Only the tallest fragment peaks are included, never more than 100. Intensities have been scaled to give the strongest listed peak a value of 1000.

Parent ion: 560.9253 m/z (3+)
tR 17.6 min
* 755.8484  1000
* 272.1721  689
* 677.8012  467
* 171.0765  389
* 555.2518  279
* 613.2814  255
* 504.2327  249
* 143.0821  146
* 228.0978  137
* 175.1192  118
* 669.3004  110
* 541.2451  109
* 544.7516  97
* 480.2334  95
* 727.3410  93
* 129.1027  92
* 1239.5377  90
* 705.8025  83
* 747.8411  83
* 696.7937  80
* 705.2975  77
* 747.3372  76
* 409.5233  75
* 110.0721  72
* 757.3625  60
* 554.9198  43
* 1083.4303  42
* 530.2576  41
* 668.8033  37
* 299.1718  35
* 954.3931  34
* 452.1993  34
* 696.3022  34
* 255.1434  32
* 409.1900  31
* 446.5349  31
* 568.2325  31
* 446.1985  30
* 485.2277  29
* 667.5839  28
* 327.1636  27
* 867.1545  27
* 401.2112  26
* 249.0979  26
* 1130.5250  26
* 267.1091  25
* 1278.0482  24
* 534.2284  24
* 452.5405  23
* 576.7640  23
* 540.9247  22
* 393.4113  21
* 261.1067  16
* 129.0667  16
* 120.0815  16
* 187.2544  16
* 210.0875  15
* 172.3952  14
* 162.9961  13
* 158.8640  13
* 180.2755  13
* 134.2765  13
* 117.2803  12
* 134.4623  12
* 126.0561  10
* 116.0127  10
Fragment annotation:
* 175.1192 = y1
* 272.1721 = y2
* 401.2112 = y3
* 530.2576 = y4
* 480.2334 = y8^2
* 544.7516 = y9^2
* 613.2814 = y10^2
* 677.8012 = y11^2
* 727.3410 = y12^2
* 485.2277 = y12^3
* 755.8484 = y13^2
* 504.2327 = y13^3
* 171.0765 = b1
* 228.0978 = b2
* 327.1636 = b3
* 705.2975 = b12^2
* 255.1434 = y2-NH3
* 668.8033 = y11-H2O^2
* 747.3372 = y13-NH3^2
* 210.0875 = b2-H2O
* 696.7937 = b12-NH3^2
* 143.0821 = a1
* 299.1718 = a3
* 554.9198 = parent-H2O^3
* 555.2518 = parent-NH3^3
* 249.0979 = internal EH-H2O
* 267.1091 = internal EH
* 110.0721 = immonium H
* 705.8025 = b12^2 isotope
* 747.8411 = y13-NH3^2 isotope
Possible peptides: {"(ac)-QGVEHEASRDEEPR": "99%"}
Molecular formula: C67H105N23O28
Error: +2.5 ppm
Protein's organism: Homo sapiens
Order taken from the database: A7-D10

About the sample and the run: Organism of origin: Homo sapiens. Protein digestion was performed with trypsin. Precursor fragmentation: HCD.